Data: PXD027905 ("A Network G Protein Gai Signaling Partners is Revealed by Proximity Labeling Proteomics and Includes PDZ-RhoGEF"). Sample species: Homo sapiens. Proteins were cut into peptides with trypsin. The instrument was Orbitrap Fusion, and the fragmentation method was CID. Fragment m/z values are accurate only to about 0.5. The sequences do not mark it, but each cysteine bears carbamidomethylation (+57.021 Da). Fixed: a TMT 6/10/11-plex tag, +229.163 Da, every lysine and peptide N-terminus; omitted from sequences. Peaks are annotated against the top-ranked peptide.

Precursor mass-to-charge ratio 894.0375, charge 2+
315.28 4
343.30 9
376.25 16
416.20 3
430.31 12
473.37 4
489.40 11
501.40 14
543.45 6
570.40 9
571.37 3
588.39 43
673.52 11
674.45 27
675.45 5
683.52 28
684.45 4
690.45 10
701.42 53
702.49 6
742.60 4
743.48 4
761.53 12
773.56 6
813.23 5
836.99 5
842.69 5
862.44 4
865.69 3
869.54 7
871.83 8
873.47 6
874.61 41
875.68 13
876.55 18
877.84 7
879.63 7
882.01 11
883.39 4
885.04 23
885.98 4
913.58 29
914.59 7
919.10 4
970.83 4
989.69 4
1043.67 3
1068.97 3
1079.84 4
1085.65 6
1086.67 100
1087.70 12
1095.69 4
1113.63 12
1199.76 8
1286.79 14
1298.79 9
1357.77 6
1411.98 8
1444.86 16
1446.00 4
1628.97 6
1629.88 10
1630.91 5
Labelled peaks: y1 +K (376.25); y2 +L (489.40); y4 +GQ (674.45); y5 +V (773.56); y6 +T (874.61); y7 +D (989.69); y8 +P (1086.67); y9 +L (1199.76); y10 +S (1286.79); y11 +A (1357.77); y12 +S (1444.86); b1 +L (343.30); b2 +S (430.31); b3 +A (501.40); b4 +S (588.39); b5 +L (701.42); b7 +PD (913.58); b9 +TV (1113.63); b11 +GQ (1298.79); b12 +L (1411.98); b4-H2O (570.40); b5-H2O (683.52); b9-H2O (1095.69); a1 (315.28); a3 (473.37); a5 (673.52); a9 (1085.65); parent-H2O++ (885.04); y4 iso1 (675.45); b5 iso1 (702.49); y6 iso1 (875.68); b7 iso1 (914.59); y8 iso1 (1087.70); y12 iso1 (1446.00)
Best candidate: LSASLPDTVGQLK
Assignment confidence: almost certain
Other contenders: none in contention
Modified residues: only the fixed ones
Chemical formula: C74[13C]8H141N17[15N]2O24
Monoisotopic mass: 1786.0606 Da
Precursor mass error: -0.1 ppm
Explained intensity: 76%
Backbone bonds with an ion: 11 of 12
From protein: Ubiquitin domain-containing protein 1 (UBTD1, Q9HAC8)
Residues: 163-175
Taxon: Homo sapiens
Observed mass: 1786.060 Da